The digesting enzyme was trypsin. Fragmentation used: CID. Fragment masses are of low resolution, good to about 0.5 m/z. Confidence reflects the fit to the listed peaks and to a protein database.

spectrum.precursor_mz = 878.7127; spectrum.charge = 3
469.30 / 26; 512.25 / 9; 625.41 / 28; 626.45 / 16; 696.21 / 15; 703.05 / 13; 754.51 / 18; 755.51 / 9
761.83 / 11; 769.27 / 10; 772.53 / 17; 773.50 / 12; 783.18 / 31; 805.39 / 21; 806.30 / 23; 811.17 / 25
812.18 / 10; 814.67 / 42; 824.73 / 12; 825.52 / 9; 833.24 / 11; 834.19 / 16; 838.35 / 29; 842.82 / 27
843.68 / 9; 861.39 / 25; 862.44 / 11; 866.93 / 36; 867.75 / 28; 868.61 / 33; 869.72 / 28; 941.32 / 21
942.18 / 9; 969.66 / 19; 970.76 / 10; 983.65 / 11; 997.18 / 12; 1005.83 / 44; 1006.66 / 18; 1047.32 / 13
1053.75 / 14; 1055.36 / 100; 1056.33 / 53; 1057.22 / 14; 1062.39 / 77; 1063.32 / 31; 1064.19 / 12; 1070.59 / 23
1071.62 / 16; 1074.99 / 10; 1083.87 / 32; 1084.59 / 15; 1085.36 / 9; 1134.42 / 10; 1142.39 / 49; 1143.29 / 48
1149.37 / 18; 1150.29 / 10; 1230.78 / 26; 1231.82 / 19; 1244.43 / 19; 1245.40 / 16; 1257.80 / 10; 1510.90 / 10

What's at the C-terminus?
That is arginine (R).

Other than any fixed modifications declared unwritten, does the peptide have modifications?
Yes. Modification(s): propionamide on C4 and carbamidomethylation on C13.

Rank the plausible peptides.
FGFC[+71.0371]PMAAHEEIC[+57.0215]TTNEGVMYR
Confidence in the match: 85%

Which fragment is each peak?
469.30  y3
625.41  y5
754.51  y6
868.61  y7
969.66  y8
1070.59  y9
1055.36  y18 2+
1142.39  y19 2+
1244.43  y21 2+
703.05  b12 2+
783.18  b13 2+
1005.83  b17 2+
1083.87  b19 2+
1149.37  b20 2+
1230.78  b21 2+
941.32  y16 2+ or b16 2+
755.51  y6 13C
970.76  y8 13C
1071.62  y9 13C

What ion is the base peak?
The peak at m/z 1055.36 is assigned to y18 2+, which represents the last 18 residues (PMAAHEEICTTNEGVMYR), charge 2+.